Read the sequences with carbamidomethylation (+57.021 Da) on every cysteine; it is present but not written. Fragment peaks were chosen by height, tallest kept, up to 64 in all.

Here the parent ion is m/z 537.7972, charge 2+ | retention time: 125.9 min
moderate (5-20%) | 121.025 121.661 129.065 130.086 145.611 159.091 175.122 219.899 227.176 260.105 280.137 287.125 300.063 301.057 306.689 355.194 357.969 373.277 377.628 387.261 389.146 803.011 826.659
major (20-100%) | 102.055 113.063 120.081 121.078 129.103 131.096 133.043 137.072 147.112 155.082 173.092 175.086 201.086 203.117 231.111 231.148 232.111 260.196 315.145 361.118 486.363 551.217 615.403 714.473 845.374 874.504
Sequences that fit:
- AECVELLLK (99%)
Modified residues: only the fixed ones | Elemental formula: C47H83N11O15S | Calculated mass: 1073.5791 Da | Precursor mass error: +0.7 ppm | Explained intensity: 38% | Bonds covered: 7 of 8 | Protein match: STI1/HOP DP domain-containing protein (LOC112285686, A9RGG9) | Location: 298-306 | Species: Physcomitrium patens | Precursor neutral mass: 1073.580 Da | Residues whose order the peaks leave open: A1-E2
Explained peaks: 147.112: y1, 260.196: y2, 373.277: y3, 486.363: y4, 615.403: y5, 714.473: y6, 874.504: y7, 201.086: b2, 361.118: b3, 129.103: y1-H2O, 130.086: y1-NH3, 173.092: a2, 389.146: internal ECV, 102.055: E immonium, 133.043: C(cam) immonium

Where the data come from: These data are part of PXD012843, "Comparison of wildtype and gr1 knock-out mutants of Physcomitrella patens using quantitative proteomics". In terms of species, the sample is from Physcomitrium patens. Sample details: material: protonema; treatment: low light; mixed genotypes: wild type background (plastid roGFP2 sensor line) and gr1 knockout. The proteins were cleaved with trypsin. Spectra were acquired by HCD fragmentation; the instrument was Q Exactive.